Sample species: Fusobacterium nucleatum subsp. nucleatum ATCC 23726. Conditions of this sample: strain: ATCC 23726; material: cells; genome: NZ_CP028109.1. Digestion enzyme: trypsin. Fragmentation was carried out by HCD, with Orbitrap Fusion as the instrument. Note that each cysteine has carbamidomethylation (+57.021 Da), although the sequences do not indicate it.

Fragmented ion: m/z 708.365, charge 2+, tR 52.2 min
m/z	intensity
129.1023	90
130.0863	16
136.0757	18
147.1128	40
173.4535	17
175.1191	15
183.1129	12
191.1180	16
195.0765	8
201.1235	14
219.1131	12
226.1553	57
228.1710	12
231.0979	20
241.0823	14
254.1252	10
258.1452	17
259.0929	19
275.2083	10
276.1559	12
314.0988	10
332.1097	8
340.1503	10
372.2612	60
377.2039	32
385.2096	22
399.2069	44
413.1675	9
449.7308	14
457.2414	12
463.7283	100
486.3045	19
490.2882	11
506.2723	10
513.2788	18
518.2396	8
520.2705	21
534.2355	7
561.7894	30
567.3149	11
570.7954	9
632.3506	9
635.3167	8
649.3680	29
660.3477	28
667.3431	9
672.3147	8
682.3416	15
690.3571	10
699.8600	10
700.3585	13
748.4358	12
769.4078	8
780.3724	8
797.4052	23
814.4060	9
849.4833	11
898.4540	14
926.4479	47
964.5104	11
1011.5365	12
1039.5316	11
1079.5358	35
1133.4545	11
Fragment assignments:
mz,ion
129.1023,y1-H2O
130.0863,y1-NH3
147.1128,y1
254.1252,b2-NH3
258.1452,y2-H2O
276.1559,y2
377.2039,y3
399.2069,b6²⁺
463.7283,b7²⁺
490.2882,y4
513.2788,b4
520.2705,b8²⁺
561.7894,b9-H2O²⁺
570.7954,b9²⁺
632.3506,a5
635.3167,b10²⁺
660.3477,b5
699.8600,precursor-NH3²⁺
700.3585,precursor-NH3²⁺ M+1
769.4078,a6
780.3724,b6-NH3
797.4052,b6
898.4540,a7
926.4479,b7
1011.5365,a8
1039.5316,b8
What it could be:
* NRIEFHEITEK, 99%
Intensity explained: 51% | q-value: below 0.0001 | Source protein: DNA topoisomerase 1 (topA, D5RCN1) | Residues: 114-124 | Taxon: Fusobacterium nucleatum